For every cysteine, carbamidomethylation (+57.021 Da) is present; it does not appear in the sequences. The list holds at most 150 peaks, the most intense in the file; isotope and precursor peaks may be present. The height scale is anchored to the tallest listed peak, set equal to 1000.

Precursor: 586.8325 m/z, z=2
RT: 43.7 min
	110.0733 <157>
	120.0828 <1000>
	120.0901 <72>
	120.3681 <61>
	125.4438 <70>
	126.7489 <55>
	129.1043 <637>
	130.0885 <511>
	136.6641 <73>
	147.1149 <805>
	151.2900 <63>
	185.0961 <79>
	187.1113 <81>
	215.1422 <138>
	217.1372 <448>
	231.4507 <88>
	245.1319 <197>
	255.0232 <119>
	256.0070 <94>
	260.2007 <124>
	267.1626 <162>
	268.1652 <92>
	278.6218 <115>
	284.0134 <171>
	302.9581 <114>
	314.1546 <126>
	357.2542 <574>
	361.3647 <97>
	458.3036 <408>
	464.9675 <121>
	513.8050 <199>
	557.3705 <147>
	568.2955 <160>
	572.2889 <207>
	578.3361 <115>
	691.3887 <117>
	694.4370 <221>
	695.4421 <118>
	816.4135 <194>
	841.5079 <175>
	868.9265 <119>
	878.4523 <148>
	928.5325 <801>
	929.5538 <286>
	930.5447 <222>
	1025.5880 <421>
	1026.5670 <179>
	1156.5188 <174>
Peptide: FPSFHVTPLK
How sure: firm
Precursor error: +9.8 ppm | Share of listed intensity explained: 69% | Protein match: Transcription factor E2F8 (E2F8, A0AVK6) | Location: 690-699 | Observed mass: 1171.650 Da | Order not shown by the fragments: none
Labelled peaks: y1 (147.1149), y2 (260.2007), y3 (357.2542), y4 (458.3036), y5 (557.3705), y6 (694.4370), y7 (841.5079), y8 (928.5325), y9 (1025.5880), b2 (245.1319), b7 (816.4135), b9 (1026.5670), y1-18 (129.1043), y1-17 (130.0885), b3-18 (314.1546), a2 (217.1372), int. PS (185.0961), int. PSFHV (568.2955), imm. H (110.0733), imm. F (120.0828), y6 13C (695.4421)

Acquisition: The sample analysed here came from Homo sapiens. For these spectra the fragmentation method was HCD.